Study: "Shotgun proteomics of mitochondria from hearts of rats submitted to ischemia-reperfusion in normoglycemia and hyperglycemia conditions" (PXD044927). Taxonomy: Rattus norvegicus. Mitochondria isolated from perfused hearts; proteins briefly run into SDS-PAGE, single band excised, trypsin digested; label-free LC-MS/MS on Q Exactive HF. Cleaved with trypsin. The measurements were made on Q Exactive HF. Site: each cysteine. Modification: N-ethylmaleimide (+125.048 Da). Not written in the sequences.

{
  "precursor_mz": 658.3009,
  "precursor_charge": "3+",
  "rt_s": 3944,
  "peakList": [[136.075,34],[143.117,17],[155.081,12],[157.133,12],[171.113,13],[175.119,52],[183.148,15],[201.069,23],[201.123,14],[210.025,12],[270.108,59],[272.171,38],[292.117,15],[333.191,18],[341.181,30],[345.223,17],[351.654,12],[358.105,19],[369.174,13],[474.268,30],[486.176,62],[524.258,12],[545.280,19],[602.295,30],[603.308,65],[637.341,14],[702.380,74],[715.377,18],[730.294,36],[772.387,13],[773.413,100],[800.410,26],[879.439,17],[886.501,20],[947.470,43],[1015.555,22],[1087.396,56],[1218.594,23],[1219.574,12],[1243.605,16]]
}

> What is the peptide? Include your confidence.
1. HSM[Oxidation]NPFCEIAVEEAVR - 99%

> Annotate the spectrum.
m/z 773.413: y7
m/z 702.380: y6
m/z 603.308: y5
m/z 486.176: b4
m/z 1087.396: b8
m/z 175.119: y1
m/z 730.294: b6
m/z 474.268: y4
m/z 886.501: y8
m/z 358.105: int. CE
m/z 345.223: y3
m/z 143.117: int. AV-CO
m/z 1243.605: y10
m/z 292.117: b5++
m/z 171.113: int. AV

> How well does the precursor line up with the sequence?
Error -0.5 ppm vs. calculated m/z 658.3012.

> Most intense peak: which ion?
That peak, m/z 773.413, is y7: the last 7 residues (AVEEAVR), charge 1+.